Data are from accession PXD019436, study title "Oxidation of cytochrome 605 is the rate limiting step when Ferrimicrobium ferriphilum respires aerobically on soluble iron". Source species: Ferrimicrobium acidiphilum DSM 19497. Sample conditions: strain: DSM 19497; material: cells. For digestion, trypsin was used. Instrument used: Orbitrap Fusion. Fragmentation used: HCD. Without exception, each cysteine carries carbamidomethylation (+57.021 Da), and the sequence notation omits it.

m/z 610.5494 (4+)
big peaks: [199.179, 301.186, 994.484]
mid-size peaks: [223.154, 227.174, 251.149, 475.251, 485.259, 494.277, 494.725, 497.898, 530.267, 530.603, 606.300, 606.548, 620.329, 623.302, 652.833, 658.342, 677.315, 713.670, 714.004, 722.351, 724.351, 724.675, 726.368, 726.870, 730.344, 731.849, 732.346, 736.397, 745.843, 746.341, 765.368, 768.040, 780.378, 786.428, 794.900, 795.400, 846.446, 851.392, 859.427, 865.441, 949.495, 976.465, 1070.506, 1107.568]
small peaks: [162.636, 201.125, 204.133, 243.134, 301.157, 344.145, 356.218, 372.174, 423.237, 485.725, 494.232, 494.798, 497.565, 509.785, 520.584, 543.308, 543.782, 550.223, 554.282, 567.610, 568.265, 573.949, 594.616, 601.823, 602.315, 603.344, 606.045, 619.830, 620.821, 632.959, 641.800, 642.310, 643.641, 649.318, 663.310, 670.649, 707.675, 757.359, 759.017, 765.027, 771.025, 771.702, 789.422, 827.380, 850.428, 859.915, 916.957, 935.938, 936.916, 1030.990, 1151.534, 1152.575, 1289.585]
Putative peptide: HLQDEVEHFFAHYKDLEPGK, probability 0.99
Mods: none
Elemental formula: C112H159N29O33
Calculated monoisotopic mass: 2438.1655 Da
Precursor mass error: +1.2 ppm
Explained intensity: 47%
Protein: Inorganic pyrophosphatase (ppa, A0A0D8FST2)
Protein's organism: Ferrimicrobium acidiphilum
Observed mass: 2438.168 Da
Order taken from the database: none
Ion assignments: 204.133 -> y2; 301.186 -> y3; 543.308 -> y5; 658.342 -> y6; 786.428 -> y7; 949.495 -> y8; 475.251 -> y8++; 543.782 -> y9++; 652.833 -> y11++; 726.368 -> y12++; 794.900 -> y13++; 530.267 -> y13+++; 859.427 -> y14++; 606.300 -> y15+++; 649.318 -> y16+++; 1030.990 -> y17++; 730.344 -> y18+++; 768.040 -> y19+++; 251.149 -> b2; 494.232 -> b4; 722.351 -> b6; 851.392 -> b7; 494.725 -> b8++; 568.265 -> b9++; 641.800 -> b10++; 677.315 -> b11++; 745.843 -> b12++; 497.565 -> b12+++; 827.380 -> b13++; 594.616 -> b14+++; 632.959 -> b15+++; 670.649 -> b16+++; 713.670 -> b17+++; 765.027 -> b19+++; 850.428 -> y14-H2O++; 485.725 -> b8-H2O++; 223.154 -> a2; 606.045 -> prec-H2O++++; 344.145 -> int. DEV; 497.898 -> b12+++ isotope; 530.603 -> y13+++ isotope; 714.004 -> b17+++ isotope; 726.870 -> y12++ isotope; 746.341 -> b12++ isotope; 765.368 -> b19+++ isotope; 795.400 -> y13++ isotope